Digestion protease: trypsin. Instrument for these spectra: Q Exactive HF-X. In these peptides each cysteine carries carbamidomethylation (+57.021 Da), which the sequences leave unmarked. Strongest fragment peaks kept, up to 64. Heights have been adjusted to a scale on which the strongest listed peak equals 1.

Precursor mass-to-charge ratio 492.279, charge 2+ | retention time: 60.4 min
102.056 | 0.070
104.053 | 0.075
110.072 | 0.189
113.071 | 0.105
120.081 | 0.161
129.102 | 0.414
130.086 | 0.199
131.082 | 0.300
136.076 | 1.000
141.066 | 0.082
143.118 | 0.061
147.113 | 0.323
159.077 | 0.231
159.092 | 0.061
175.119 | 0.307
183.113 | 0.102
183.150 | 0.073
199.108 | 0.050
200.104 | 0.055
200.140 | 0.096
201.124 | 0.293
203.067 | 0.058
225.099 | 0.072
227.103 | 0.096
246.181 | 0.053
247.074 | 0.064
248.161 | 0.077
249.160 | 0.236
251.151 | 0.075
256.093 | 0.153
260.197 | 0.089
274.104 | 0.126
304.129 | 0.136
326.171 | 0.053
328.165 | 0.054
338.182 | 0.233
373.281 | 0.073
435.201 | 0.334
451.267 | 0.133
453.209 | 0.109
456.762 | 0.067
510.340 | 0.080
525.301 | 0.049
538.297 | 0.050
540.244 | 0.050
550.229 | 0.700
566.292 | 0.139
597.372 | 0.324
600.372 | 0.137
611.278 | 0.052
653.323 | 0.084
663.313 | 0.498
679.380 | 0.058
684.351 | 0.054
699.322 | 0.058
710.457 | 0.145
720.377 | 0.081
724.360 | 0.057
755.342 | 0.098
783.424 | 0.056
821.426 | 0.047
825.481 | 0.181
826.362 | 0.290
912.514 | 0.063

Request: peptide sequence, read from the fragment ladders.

The precursor appears at m/z 492.279 with charge 2+; its neutral mass is 982.543 Da.

y ions in order from the C-terminus, measured from water plus a proton (19.018):
y1 147.113: +128.095 = K
y2 260.197: +113.084 = L/I
y3 373.281: +113.084 = L/I
y4 510.340: +137.059 = H
y5 597.372: +87.032 = S
y6 710.457: +113.085 = L/I
y7 825.481: +115.024 = D
y8 912.514: +87.033 = S
Beyond the last y ion, up to the whole peptide (MH+): 71.04 = A

Starting from a proton (1.007), the b series reads from the N-terminus:
b2 159.077: +158.070 = maybe A + S, or G + T; order not shown
b3 274.104: +115.027 = D
b 611.278: +337.174 = an unassigned stretch
b 724.360: +113.082 = L/I
Last b ion to whole peptide (MH+, less water): 241.18 = maybe K + L/I; order not shown

The peptide that matches is ASDISHLIK, with a calculated mass of 982.545 Da. These steps cannot tell L from I.

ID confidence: 0.99
Marked peaks:
  147.113 y1
  260.197 y2
  373.281 y3
  510.340 y4
  597.372 y5
  710.457 y6
  825.481 y7
  912.514 y8
  456.762 y8(2+)
  159.077 b2
  274.104 b3
  611.278 b6
  724.360 b7
  129.102 y1-18
  130.086 y1-17
  141.066 b2-18
  256.093 b3-18
  131.082 a2
  338.182 internal-ISH
  451.267 internal-ISHL
  453.209 internal-DISH
  110.072 immonium H